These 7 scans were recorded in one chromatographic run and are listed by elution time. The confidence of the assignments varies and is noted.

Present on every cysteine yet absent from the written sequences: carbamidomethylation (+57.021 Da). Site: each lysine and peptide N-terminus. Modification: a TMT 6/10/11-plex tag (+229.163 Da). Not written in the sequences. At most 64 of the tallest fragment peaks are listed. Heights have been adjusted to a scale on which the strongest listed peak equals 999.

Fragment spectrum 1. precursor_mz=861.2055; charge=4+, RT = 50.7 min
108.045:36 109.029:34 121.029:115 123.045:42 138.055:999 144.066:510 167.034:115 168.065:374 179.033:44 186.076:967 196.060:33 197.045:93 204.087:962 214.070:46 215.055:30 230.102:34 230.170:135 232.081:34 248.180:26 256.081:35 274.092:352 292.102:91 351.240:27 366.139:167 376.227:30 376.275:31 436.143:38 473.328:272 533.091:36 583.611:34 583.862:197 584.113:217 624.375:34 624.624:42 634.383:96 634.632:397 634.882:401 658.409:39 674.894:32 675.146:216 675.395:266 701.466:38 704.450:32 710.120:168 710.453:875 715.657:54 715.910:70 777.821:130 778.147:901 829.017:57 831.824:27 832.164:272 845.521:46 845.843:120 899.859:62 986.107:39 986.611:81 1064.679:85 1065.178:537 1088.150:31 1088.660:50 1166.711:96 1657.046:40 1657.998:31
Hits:
#1 NKPEKTTAVPK with O-linked sugar of composition HexNAc2Hex2NeuAc2 (+1312.455 Da); the site is not settled	90%
Annotation: 376.275: y1, 473.328: y2, 845.521: y6, 701.466: b2, 351.240: b2++, 1657.046: b9, 829.017: b9++, 138.055: oxonium HexNAc fragment, 144.066: oxonium HexNAc fragment, 168.065: oxonium HexNAc-2H2O, 186.076: oxonium HexNAc-H2O, 204.087: oxonium HexNAc, 274.092: oxonium NeuAc-H2O, 292.102: oxonium NeuAc, 366.139: oxonium HexHexNAc, 533.091: Y0++++, 583.862: Y1++++, 710.453: Y0+++, 778.147: Y1+++, 1065.178: Y0++, 1166.711: Y1++, 230.170: tag ion, 584.113: Y1++++ iso1

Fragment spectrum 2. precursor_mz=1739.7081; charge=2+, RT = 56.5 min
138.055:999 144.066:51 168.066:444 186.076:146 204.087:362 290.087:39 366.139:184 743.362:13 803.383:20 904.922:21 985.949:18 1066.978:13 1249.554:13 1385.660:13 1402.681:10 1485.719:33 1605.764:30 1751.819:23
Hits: no reliable match

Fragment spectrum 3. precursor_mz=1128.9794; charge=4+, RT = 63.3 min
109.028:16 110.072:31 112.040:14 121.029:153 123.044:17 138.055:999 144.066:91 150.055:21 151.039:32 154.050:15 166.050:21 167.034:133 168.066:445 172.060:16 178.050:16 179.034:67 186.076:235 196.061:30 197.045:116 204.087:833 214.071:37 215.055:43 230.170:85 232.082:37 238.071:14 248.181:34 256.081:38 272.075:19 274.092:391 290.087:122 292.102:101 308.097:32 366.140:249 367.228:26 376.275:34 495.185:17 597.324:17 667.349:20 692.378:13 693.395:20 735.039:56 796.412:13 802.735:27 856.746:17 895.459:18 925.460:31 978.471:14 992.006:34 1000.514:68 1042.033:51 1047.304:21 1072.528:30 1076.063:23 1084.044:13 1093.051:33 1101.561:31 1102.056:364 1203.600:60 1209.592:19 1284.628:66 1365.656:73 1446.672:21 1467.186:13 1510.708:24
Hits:
#1 HTEQAEFHVSDN[+2511.8628]K at M+1	90%
Chemical formula: C176[13C]8H289N29[15N]2O98
Order not shown by the fragments: T2-E3, Q4-A5, S10-D11
Annotation: 376.275: y1, 692.378: y4, 367.228: b1, 597.324: b3, 796.412: b5, 925.460: b6, 1072.528: b7, 1209.592: b8, 1510.708: b11, 138.055: oxonium HexNAc fragment, 144.066: oxonium HexNAc fragment, 168.066: oxonium HexNAc-2H2O, 186.076: oxonium HexNAc-H2O, 204.087: oxonium HexNAc, 274.092: oxonium NeuAc-H2O, 290.087: oxonium NeuGc-H2O, 292.102: oxonium NeuAc, 308.097: oxonium NeuGc, 366.140: oxonium HexHexNAc, 667.349: Y0+++, 735.039: Y1+++, 802.735: Y2+++, 856.746: Y3+++, 1000.514: Y0++, 1102.056: Y1++, 1203.600: Y2++, 1284.628: Y3++, 1365.656: Y4++, 1446.672: Y5++, 110.072: Imm-H, 230.170: tag ion

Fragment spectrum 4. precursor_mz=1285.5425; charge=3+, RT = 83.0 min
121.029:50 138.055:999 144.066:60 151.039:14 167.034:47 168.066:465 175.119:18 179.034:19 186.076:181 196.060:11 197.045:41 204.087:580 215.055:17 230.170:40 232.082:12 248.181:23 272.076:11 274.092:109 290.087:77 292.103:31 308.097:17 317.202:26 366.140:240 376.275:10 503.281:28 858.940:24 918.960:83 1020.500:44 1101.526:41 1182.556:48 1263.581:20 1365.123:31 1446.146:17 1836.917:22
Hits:
#1 SWPAVGN[+2220.7674]CSSAIR	90%
Chemical formula: C151[13C]4H249N26[15N]O83S
Order not shown by the fragments: P3-C8, S9-I12
Annotation: 175.119: y1, 317.202: b1, 503.281: b2, 1101.526: b8, 138.055: oxonium HexNAc fragment, 144.066: oxonium HexNAc fragment, 168.066: oxonium HexNAc-2H2O, 186.076: oxonium HexNAc-H2O, 204.087: oxonium HexNAc, 274.092: oxonium NeuAc-H2O, 290.087: oxonium NeuGc-H2O, 292.103: oxonium NeuAc, 308.097: oxonium NeuGc, 366.140: oxonium HexHexNAc, 918.960: Y1++, 1020.500: Y2++, 1182.556: Y4++, 1263.581: Y5++, 1836.917: Y1, 230.170: tag ion

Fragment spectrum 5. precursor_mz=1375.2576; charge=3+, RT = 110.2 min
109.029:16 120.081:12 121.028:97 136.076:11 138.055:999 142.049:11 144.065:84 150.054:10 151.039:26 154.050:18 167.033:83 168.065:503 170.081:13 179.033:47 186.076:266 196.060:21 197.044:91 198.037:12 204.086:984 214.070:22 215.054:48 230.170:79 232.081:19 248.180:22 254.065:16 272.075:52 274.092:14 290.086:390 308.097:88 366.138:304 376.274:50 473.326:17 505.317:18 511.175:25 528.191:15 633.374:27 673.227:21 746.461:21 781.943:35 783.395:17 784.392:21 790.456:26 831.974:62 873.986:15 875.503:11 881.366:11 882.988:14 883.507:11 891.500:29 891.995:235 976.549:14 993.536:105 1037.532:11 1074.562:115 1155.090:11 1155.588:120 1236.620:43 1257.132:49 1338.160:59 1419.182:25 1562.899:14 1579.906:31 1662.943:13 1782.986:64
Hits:
#1 FN[+2543.8526]LTEIQEK	90%
Chemical formula: C161[13C]8H273N21[15N]2O93
Order not shown by the fragments: F1-L3
Annotation: 376.274: y1, 505.317: y2, 633.374: y3, 746.461: y4, 875.503: y5, 976.549: y6, 138.055: oxonium HexNAc fragment, 144.065: oxonium HexNAc fragment, 168.065: oxonium HexNAc-2H2O, 186.076: oxonium HexNAc-H2O, 204.086: oxonium HexNAc, 290.086: oxonium NeuGc-H2O, 308.097: oxonium NeuGc, 366.138: oxonium HexHexNAc, 528.191: oxonium Hex2HexNAc, 790.456: Y0++, 891.995: Y1++, 993.536: Y2++, 1074.562: Y3++, 1155.588: Y4++, 1236.620: Y5++, 1579.906: Y0, 1782.986: Y1, 120.081: Imm-F, 230.170: tag ion

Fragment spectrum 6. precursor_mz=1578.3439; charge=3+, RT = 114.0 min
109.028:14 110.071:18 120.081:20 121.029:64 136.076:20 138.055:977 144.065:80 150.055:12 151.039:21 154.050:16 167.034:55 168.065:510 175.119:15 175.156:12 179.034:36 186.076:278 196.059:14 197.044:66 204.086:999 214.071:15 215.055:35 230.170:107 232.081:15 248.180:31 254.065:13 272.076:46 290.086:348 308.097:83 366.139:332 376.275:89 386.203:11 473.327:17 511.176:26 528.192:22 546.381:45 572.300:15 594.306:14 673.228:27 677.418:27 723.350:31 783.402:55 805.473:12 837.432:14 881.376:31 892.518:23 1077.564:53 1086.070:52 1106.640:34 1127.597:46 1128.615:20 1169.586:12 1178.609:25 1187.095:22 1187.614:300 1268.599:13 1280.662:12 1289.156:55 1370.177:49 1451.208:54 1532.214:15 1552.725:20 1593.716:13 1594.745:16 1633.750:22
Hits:
#1 SNYELN[+2560.8679]DTLSQMGIK at M+1	90%
Chemical formula: C184[13C]8H313N27[15N]2O104S
Order not shown by the fragments: S1-Y3, L5-D7, T8-L9, G13-I14
Annotation: 376.275: y1, 546.381: y3, 677.418: y4, 805.473: y5, 892.518: y6, 1106.640: y8, 594.306: b3, 723.350: b4, 138.055: oxonium HexNAc fragment, 144.065: oxonium HexNAc fragment, 168.065: oxonium HexNAc-2H2O, 186.076: oxonium HexNAc-H2O, 204.086: oxonium HexNAc, 290.086: oxonium NeuGc-H2O, 308.097: oxonium NeuGc, 366.139: oxonium HexHexNAc, 528.192: oxonium Hex2HexNAc, 1086.070: Y0++, 1187.614: Y1++, 1289.156: Y2++, 1370.177: Y3++, 1451.208: Y4++, 1532.214: Y5++, 136.076: Imm-Y, 230.170: tag ion

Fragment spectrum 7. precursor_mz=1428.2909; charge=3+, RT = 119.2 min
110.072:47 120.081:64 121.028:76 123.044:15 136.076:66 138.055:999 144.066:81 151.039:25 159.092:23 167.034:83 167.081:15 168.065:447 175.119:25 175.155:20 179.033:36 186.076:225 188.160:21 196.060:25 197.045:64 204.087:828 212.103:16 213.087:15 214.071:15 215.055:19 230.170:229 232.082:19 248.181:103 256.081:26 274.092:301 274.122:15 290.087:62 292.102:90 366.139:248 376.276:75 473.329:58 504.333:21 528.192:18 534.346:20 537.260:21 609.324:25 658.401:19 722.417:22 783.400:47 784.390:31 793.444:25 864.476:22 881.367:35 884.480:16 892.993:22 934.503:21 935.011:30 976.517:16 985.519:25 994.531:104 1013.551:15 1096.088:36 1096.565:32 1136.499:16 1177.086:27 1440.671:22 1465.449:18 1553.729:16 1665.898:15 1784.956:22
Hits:
#1 TFMLAASWNGTK, glycosylated (about 2498 Da of glycan, composition uncertain)	90%
Annotation: 376.276: y1, 534.346: y3, 609.324: b3, 722.417: b4, 793.444: b5, 864.476: b6, 138.055: oxonium HexNAc fragment, 144.066: oxonium HexNAc fragment, 168.065: oxonium HexNAc-2H2O, 186.076: oxonium HexNAc-H2O, 204.087: oxonium HexNAc, 290.087: oxonium NeuGc-H2O, 366.139: oxonium HexHexNAc, 528.192: oxonium Hex2HexNAc, 892.993: Y0++, 994.531: Y1++, 1096.088: Y2++, 1177.086: Y3++, 1784.956: Y0, 120.081: Imm-F, 159.092: Imm-W, 230.170: tag ion

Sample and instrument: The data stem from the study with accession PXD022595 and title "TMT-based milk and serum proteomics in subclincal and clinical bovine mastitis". Organism of origin: Bos taurus. BCA protein assay; 35 µg protein reduced (DTT), alkylated (IAA), acetone-precipitated, trypsin-digested; TMT sixplex labelling with pooled internal standard; DDA LC-MS/MS on Q Exactive. Experimental condition: material: serum. The proteins had been digested by trypsin. Spectra from Q Exactive.